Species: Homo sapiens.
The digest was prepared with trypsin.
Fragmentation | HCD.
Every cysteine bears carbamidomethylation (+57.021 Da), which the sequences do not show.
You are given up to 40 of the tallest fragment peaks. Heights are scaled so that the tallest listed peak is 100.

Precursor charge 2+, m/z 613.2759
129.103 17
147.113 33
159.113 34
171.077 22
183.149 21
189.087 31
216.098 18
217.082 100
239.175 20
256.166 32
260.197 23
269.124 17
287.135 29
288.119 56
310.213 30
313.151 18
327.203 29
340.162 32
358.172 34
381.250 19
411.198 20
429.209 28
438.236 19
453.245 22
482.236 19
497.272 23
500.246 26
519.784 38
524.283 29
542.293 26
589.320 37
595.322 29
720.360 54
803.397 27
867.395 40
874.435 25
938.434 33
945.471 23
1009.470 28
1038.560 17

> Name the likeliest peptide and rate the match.
TDAAM[Oxidation]MAEELK
Match probability: 0.95

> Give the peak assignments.
147.113 -> y1, 260.197 -> y2, 589.320 -> y5, 720.360 -> y6, 867.395 -> y7, 938.434 -> y8, 1009.470 -> y9, 217.082 -> b2, 288.119 -> b3, 129.103 -> y1-H2O, 803.397 -> y7-CH4SO, 874.435 -> y8-CH4SO, 945.471 -> y9-CH4SO, 189.087 -> a2

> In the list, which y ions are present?
y1, y2, y5, y6, y7, y8 and y9.

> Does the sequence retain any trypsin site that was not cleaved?
Missed cleavages: none.

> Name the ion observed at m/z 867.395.
At m/z 867.395: y7, corresponding to the last 7 residues (MMAEELK), charge 1+.

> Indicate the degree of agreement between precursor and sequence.
Theory gives m/z 613.2756; the error is then +0.5 ppm.